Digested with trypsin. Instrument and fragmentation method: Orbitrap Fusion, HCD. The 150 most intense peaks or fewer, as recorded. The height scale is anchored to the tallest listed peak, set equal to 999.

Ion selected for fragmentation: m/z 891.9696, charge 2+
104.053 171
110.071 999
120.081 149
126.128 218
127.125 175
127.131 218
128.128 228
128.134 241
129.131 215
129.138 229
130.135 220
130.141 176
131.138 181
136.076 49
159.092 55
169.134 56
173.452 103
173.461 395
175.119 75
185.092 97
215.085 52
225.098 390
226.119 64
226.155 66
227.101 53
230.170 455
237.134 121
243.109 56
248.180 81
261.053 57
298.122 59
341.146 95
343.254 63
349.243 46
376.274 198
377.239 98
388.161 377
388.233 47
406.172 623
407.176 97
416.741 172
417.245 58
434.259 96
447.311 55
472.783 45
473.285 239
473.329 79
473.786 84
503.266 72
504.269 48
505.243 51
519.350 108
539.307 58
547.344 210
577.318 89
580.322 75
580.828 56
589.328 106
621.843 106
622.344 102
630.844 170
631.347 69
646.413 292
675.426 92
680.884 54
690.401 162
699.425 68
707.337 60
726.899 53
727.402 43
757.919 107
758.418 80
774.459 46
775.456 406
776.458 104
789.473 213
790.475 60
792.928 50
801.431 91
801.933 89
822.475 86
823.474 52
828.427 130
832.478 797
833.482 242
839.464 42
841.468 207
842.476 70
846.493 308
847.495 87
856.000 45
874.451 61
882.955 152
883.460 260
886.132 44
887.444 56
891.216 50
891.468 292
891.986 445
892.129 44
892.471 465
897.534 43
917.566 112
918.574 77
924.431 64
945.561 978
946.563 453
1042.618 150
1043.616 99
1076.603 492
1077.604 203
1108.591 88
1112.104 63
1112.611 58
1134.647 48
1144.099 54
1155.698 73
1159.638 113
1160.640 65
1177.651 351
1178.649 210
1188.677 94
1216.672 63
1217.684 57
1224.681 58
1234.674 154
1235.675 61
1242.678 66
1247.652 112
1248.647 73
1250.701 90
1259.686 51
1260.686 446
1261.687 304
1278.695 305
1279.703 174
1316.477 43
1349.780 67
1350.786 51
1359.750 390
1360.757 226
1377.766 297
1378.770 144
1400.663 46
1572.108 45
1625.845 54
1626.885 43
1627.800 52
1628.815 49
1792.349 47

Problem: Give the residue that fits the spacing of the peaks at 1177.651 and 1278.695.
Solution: Here the gap is 101.044, a match for threonine (T) with its residue mass of 101.048.

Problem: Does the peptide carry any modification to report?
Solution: Yes, this peptide has a TMT 6/10/11-plex tag on the N-terminus.

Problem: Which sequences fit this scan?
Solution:
1. [+229.1629]-FGIVEGLMTTVHSY, probability 99%

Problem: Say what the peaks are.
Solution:
110.071 Imm-H
945.561 b7
832.478 b6
406.172 y3
1076.603 b8
230.170 tag ion
946.563 b7 iso1
1260.686 b10-H2O
775.456 b5
1359.750 b11-H2O
225.098 internal HS
388.161 y3-H2O
1177.651 b9
1278.695 b10
1261.687 b10-H2O iso1
1377.766 b11
646.413 b4
883.460 precursor-NH3²⁺
833.482 b6 iso1
128.134 reporter
129.138 reporter
128.128 reporter
1360.757 b11-H2O iso1
130.135 reporter
126.128 reporter
127.131 reporter
129.131 reporter
1178.649 b9 iso1
547.344 b3
1077.604 b8 iso1
131.138 reporter
130.141 reporter
127.125 reporter
1279.703 b10 iso1
104.053 Imm-M
882.955 precursor-H2O²⁺
120.081 Imm-F
1378.770 b11 iso1
237.134 internal VH
1159.638 b9-H2O
917.566 a7
519.350 a3
757.919 b12²⁺
776.458 b5 iso1
377.239 b1
407.176 y3 iso1
434.259 b2
801.431 b13²⁺
1250.701 a10
801.933 b13²⁺ iso1
758.418 b12²⁺ iso1
918.574 a7 iso1
1349.780 a11
1160.640 b9-H2O iso1
707.337 y6
1350.786 a11 iso1
505.243 y4
136.076 Imm-Y
349.243 a1

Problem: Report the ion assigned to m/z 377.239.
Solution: m/z 377.239 is due to b1, that is, the first residue (F), charge 1+.